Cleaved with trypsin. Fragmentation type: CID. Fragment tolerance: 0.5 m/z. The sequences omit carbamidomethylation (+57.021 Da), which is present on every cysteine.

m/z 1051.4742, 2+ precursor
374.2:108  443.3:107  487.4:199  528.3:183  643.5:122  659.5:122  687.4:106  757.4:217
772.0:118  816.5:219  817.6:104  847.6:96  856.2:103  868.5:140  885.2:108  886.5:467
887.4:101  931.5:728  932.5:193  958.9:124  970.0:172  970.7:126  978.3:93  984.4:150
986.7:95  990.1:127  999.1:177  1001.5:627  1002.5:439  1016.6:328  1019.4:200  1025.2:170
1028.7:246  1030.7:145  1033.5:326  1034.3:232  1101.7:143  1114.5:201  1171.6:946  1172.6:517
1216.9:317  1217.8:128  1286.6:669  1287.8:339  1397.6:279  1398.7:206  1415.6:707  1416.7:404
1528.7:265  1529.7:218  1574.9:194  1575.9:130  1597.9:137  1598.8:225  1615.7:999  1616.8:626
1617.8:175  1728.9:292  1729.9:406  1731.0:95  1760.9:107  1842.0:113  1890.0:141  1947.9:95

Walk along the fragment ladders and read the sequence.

Precursor m/z 1051.4742, charge 2+, neutral mass 2100.934 Da.

Beginning at water plus a proton (19.018), read the y ions from the C-terminus:
y 528.3: +509.3 = a gap that this step does not resolve
y 757.4: +229.1 = a gap consistent with D + N, or K/Q + T
y 886.5: +129.1 = E
y 1001.5: +115.0 = D
y 1114.5: +113.0 = L/I
y 1171.6: +57.1 = G
y 1286.6: +115.0 = D
y 1415.6: +129.0 = E
y 1528.7: +113.1 = L/I
y 1615.7: +87.0 = S
y 1728.9: +113.2 = L/I
y 1842.0: +113.1 = L/I
Subtracting the last y ion from MH+: 259.9 = a gap consistent with E + M, or F + L/I, or L/I + M(+15.99), or P + Y

Start at 1.007 (a proton) and follow the b series from the N-terminus:
b 374.2: +373.2 = a gap that this step does not resolve
b 487.4: +113.2 = L/I
b 687.4: +200.0 = a gap consistent with A + E, or L/I + S, or T + V
b 816.5: +129.1 = E
b 931.5: +115.0 = D
b 1101.7: +170.2 = a gap consistent with A + V, or G + L/I
b 1216.9: +115.2 = D
b 1574.9: +358.0 = a gap that this step does not resolve
b 1760.9: +186.0 = W
b 1890.0: +129.1 = E
Gap between the last b ion and the whole peptide (MH+, less water): 193.9 = a gap consistent with G + H, or P + P

Reading, N- to C-terminus: (259.9 Da)LLSLEDGLDE(229.1 Da)WE(193.9 Da) (unresolved stretches are given as masses). Read L as L or I.

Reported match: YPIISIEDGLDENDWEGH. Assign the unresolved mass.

259.9 = YP (calculated 260.116)
229.1 = ND (calculated 229.070)
193.9 = GH (calculated 194.080)
The whole peptide comes to 2100.928 Da, against 2100.934 measured.

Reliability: secure
Assigned peaks: [(528.3, "y4+"), (757.4, "y6+"), (886.5, "y7+"), (1001.5, "y8+"), (1114.5, "y9+"), (1171.6, "y10+"), (1286.6, "y11+"), (1415.6, "y12+"), (1528.7, "y13+"), (1615.7, "y14+"), (1728.9, "y15+"), (1842.0, "y16+"), (970.0, "y17++"), (374.2, "b3+"), (487.4, "b4+"), (687.4, "b6+"), (816.5, "b7+"), (931.5, "b8+"), (1101.7, "b10+"), (1216.9, "b11+"), (1574.9, "b14+"), (1760.9, "b15+"), (1890.0, "b16+"), (984.4, "y8-NH3+"), (1397.6, "y12-H2O+"), (1598.8, "y14-NH3+"), (659.5, "a6+"), (817.6, "b7+ isotope"), (887.4, "y7+ isotope"), (932.5, "b8+ isotope"), (1002.5, "y8+ isotope"), (1172.6, "y10+ isotope"), (1217.8, "b11+ isotope"), (1287.8, "y11+ isotope"), (1398.7, "y12-H2O+ isotope"), (1416.7, "y12+ isotope"), (1529.7, "y13+ isotope"), (1575.9, "b14+ isotope"), (1616.8, "y14+ isotope")]